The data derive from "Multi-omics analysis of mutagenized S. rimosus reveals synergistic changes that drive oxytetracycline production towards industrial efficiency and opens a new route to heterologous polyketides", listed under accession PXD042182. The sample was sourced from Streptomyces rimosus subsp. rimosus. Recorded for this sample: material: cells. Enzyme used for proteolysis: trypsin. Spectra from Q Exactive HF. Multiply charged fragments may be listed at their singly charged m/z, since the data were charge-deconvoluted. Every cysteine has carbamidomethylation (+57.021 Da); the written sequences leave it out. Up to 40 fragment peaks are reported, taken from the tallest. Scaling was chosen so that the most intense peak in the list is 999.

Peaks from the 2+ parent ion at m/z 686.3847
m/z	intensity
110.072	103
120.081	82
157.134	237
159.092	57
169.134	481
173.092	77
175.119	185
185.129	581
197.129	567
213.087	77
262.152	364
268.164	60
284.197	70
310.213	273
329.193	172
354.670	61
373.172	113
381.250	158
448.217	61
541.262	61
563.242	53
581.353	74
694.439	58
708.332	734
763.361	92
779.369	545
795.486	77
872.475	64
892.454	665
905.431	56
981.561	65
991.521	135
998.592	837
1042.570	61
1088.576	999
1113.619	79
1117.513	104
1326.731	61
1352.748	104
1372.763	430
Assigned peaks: y(1) +R = 175.12; y(2) +S = 262.15; y(4) +AD = 448.22; y(6) +PY = 708.33; y(6)^2+ = 354.67; y(7) +A = 779.37; y(8) +I = 892.45; y(9) +V = 991.52; y(10) +P = 1088.58; b(2) +AL = 185.13; b(3) +V = 284.20; b(4) +P = 381.25; a(2) = 157.13; internal-VP-28 = 169.13; internal-VP = 197.13; internal-LVP = 310.21
First choice: ALVPVIAPYADSR - 99%
Molecular formula: C63H102N16O18
Calculated mass: 1370.7558 Da
Explained intensity: 67%
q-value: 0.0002
Species: Streptomyces rimosus
Observed mass: 1370.755 Da
Stretches of unproven order: A1-L2, P8-Y9, A10-D11